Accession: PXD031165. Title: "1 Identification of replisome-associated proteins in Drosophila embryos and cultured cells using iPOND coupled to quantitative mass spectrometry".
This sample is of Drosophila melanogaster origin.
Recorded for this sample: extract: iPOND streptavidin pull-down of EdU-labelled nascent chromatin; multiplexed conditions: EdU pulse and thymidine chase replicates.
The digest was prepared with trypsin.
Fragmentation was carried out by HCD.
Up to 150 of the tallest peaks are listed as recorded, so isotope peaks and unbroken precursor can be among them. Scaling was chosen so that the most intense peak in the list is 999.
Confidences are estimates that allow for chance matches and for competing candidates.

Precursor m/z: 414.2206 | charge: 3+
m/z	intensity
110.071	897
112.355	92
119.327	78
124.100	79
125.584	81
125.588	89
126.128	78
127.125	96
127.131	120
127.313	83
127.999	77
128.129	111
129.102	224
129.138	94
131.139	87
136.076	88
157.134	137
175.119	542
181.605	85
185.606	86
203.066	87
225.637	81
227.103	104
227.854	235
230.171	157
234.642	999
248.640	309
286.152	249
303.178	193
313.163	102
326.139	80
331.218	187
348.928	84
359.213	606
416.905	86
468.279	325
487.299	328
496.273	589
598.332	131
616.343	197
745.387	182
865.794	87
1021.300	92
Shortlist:
1. [+229.1629]-EHEEAIQR (0.99)
Intensity explained: 64%; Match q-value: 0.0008; Observed mass: 1239.640 Da
Annotated peaks: 110.071 is immonium H | 126.128 is tag reporter | 127.125 is tag reporter | 127.131 is tag reporter | 128.129 is tag reporter | 129.138 is tag reporter | 131.139 is tag reporter | 175.119 is y1 | 230.171 is tag ion | 248.640 is b2++ | 286.152 is y2-NH3 | 303.178 is y2 | 313.163 is b3++ | 331.218 is a1 | 359.213 is b1 | 468.279 is a2 | 487.299 is y4 | 496.273 is b2 | 598.332 is y5-H2O | 616.343 is y5 | 745.387 is y6